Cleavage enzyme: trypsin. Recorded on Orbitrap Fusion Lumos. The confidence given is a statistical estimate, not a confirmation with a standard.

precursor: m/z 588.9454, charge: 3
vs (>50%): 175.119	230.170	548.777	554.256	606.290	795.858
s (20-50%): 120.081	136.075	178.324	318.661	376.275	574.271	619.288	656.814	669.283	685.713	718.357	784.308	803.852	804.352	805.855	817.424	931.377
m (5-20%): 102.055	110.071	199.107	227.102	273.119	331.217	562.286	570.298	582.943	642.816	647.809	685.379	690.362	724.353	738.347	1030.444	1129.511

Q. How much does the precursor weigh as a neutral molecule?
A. 1763.814 Da = 3 × (m/z − 1.00728).

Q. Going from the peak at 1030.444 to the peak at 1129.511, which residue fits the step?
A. Subtraction gives 99.067, which matches the residue mass of valine (V) (99.068).

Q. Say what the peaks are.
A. 175.119 y1 +R | 554.256 y4 +TYD | 669.283 y5 +D | 784.308 y6 +D | 931.377 y7 +F | 1030.444 y8 +V | 1129.511 y9 +V | 331.217 b1 +(+229.16)-T | 318.661 b3 2+ +C(+45.99)R | 548.777 b7 2+ | 606.290 b8 2+ +D | 656.814 b9 2+ +T | 738.347 b10 2+ +Y | 795.858 b11 2+ +D | 273.119 y2-NH3 | 619.288 b3-NH3 | 718.357 b4-NH3 | 817.424 b5-NH3 | 647.809 b9-H2O 2+ | 582.943 precursor-H2O 3+ | 120.081 imm(F) | 136.075 imm(Y) | 230.170 cleaved tag

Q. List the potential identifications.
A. (+229.16)-TC(+45.99)RVVFDDTYDR
Reliability: almost certain

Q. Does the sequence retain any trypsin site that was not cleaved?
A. After R3; 1 in total.

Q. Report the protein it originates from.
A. Carbonic anhydrase 3 (Ca3, P16015), residues 65 to 76.